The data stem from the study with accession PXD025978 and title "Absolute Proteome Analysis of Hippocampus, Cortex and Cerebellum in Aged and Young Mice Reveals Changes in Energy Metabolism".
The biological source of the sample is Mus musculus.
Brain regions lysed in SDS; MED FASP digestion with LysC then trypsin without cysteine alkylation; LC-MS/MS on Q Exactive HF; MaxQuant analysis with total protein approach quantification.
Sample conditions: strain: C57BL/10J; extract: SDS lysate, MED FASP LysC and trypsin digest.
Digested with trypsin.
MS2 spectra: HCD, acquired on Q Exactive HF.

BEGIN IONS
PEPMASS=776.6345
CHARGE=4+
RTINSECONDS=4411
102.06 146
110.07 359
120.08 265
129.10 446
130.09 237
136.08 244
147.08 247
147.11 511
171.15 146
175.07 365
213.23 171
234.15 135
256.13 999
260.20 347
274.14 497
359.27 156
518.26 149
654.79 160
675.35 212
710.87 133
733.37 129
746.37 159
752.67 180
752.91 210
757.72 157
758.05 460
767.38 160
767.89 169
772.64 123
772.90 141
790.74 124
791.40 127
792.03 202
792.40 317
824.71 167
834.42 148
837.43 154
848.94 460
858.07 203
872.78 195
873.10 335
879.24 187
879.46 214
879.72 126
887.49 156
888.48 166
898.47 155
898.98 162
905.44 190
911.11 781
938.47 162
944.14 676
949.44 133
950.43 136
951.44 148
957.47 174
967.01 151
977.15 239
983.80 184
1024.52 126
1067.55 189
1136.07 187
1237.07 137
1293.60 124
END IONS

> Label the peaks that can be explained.
ion	m/z
Imm-E	102.06
Imm-H	110.07
y1-H2O	129.10
y1-NH3	130.09
Imm-Y	136.08
a2	147.08
y1	147.11
b2	175.07
b3-H2O	256.13
y2	260.20
b3	274.14
y3	359.27
b12^2	654.79
y12^2	675.35
y13^2	710.87
y20^3	757.72
y21^3	790.74
y14^2	792.40
y22^3	834.42
y15^2	848.94
y23^3	872.78
y16^2	898.47
y24^3	911.11
y25^3	944.14
y17^2	967.01
y26^3	977.15
y19^2	1067.55
y20^2	1136.07

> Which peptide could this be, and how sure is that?
- SSVVDDMVHSNHVLYAPGERPDHCVVIK	99%

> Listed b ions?
b2, b3 and b12.